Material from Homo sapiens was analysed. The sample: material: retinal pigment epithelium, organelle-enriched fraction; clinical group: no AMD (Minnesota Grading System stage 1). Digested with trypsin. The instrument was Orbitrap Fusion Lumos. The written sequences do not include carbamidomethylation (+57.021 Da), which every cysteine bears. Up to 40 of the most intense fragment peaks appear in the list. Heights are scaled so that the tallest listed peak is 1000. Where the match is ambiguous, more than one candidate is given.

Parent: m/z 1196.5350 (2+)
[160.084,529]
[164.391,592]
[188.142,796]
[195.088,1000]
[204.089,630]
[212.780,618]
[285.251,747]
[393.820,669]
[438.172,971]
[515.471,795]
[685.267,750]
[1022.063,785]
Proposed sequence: GHQDPSQATGTTGSSVSCTEEKK, tentative, 60%
Peak identities:
195.088	b(2)
438.172	b(4)